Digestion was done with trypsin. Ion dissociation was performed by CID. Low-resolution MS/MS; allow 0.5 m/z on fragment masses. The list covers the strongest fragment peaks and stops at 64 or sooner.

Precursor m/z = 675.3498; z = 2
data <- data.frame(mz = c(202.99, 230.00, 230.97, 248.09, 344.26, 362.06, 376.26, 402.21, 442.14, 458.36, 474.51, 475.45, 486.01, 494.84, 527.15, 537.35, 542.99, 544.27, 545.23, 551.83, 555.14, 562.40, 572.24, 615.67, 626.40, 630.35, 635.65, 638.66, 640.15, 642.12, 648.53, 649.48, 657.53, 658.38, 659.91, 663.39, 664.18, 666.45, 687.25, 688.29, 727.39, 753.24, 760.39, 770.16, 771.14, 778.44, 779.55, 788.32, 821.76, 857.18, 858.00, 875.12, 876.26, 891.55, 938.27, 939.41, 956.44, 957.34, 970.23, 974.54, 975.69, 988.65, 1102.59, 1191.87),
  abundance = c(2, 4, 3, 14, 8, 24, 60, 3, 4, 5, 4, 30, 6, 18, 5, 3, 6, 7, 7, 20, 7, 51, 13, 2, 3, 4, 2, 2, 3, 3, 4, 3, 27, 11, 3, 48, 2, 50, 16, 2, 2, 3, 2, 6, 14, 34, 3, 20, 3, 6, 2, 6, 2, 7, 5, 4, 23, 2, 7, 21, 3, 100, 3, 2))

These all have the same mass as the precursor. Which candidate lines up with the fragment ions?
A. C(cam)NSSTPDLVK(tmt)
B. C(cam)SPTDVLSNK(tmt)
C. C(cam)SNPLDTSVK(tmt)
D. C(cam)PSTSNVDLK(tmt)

Select C (C(cam)SNPLDTSVK(tmt)).

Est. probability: 99%
Matched peaks:
| m/z | ion |
|---|---|
| 230.00 | b2-H2O |
| 248.09 | b2 |
| 362.06 | b3 |
| 376.26 | y1 |
| 442.14 | b4-NH3 |
| 458.36 | y2-NH3 |
| 475.45 | y2 |
| 494.84 | y7(2+) |
| 551.83 | y8(2+) |
| 555.14 | b5-NH3 |
| 562.40 | y3 |
| 572.24 | b5 |
| 663.39 | y4 |
| 666.45 | precursor-H2O(2+) |
| 687.25 | b6 |
| 688.29 | b6 isotope |
| 778.44 | y5 |
| 779.55 | y5 isotope |
| 788.32 | b7 |
| 891.55 | y6 |
| 956.44 | b9-H2O |
| 974.54 | b9 |
| 975.69 | b9 isotope |
| 988.65 | y7 |
| 1102.59 | y8 |